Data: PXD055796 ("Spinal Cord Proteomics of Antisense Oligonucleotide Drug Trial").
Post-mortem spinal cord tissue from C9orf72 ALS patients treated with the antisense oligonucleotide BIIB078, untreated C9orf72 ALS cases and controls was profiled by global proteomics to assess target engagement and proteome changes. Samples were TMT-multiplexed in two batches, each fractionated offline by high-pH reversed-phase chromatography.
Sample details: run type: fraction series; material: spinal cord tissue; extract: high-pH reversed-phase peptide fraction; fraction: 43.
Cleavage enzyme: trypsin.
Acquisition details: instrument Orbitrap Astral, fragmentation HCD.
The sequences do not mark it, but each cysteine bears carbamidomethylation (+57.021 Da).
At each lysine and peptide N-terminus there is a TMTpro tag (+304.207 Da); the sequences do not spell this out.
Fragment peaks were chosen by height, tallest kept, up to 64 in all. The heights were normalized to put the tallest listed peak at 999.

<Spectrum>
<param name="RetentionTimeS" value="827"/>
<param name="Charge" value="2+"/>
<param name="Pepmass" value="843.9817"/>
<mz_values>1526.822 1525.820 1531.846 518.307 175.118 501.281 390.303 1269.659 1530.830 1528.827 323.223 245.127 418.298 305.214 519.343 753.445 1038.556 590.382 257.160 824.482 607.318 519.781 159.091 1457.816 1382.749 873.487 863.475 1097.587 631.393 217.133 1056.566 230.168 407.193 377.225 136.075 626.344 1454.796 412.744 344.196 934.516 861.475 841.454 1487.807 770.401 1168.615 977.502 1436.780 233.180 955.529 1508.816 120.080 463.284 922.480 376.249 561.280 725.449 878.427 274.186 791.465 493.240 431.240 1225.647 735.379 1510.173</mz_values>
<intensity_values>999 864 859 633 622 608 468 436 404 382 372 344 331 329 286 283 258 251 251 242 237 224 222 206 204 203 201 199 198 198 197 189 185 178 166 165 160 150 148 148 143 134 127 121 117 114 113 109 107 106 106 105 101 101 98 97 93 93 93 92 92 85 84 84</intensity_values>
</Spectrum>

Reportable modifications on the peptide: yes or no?
No reportable modification.

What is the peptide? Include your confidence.
LTAYAMTIPFVR
Confidence in the match: almost certain
Lower-ranked matches: n/a

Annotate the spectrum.
| m/z | ion |
|---|---|
| 120.080 | imm. F |
| 136.075 | imm. Y |
| 175.118 | y1 |
| 257.160 | y2-NH3 |
| 274.186 | y2 |
| 305.214 | tag ion |
| 344.196 | int PFV |
| 390.303 | a1 |
| 407.193 | int TAYA |
| 418.298 | b1 |
| 501.281 | y4-NH3 |
| 518.307 | y4 |
| 519.343 | b2 |
| 590.382 | b3 |
| 631.393 | y5 |
| 725.449 | a4 |
| 753.445 | b4 |
| 824.482 | b5 |
| 863.475 | y7 |
| 934.516 | y8 |
| 955.529 | b6 |
| 1038.556 | b7-H2O |
| 1056.566 | b7 |
| 1097.587 | y9 |
| 1168.615 | y10 |
| 1269.659 | y11 |

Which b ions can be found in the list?
b1, b2, b3, b4, b5, b6 and b7.

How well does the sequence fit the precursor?
Taking 843.9822 as the calculated m/z, the error equals -0.6 ppm.